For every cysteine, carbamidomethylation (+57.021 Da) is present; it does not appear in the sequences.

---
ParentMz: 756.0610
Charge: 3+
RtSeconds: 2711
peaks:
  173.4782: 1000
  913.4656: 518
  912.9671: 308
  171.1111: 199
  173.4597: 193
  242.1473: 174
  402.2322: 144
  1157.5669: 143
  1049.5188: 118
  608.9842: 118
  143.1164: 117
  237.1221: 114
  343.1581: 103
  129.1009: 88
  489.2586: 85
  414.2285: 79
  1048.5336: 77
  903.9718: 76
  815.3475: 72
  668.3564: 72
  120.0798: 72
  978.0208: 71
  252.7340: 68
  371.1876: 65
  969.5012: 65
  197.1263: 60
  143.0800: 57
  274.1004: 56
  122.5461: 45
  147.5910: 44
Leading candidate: VAAAEPAGNLSKPDQNLTSPTGK
Posterior probability: 0.90
Formula: C96H160N28O35 | Calculated mass: 2265.1601 Da | Intensity explained: 44% | Backbone bonds with an ion: 6 of 22 | From protein: Xin actin-binding repeat-containing protein 1 (H4Q32_020214, A0ABQ8LFN9) | Protein positions: 221-243 | Protein's organism: Labeo rohita | Measured neutral mass: 2265.161 Da | Residues the ladder does not order: V1-A2, A4-E5, P6-K12, P13-T18, P20-K23
Peak annotations: y1-H2O at 129.1009 | a2 at 143.1164 | b2 at 171.1111 | b3 at 242.1473 | internal-AAAE at 343.1581 | y4 at 402.2322 | y5 at 489.2586 | y18²⁺ at 912.9671 | y18²⁺ iso1 at 913.4656 | y21²⁺ at 1048.5336 | y11 at 1157.5669

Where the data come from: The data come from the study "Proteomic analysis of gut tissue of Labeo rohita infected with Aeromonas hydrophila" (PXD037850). The sample comes from Labeo rohita. Sample conditions: material: intestine tissue; treatment: vehicle (PBS injection); time: 48 hours post infection. The proteins underwent trypsin digestion. Fragmentation: HCD; instrument: Orbitrap Fusion.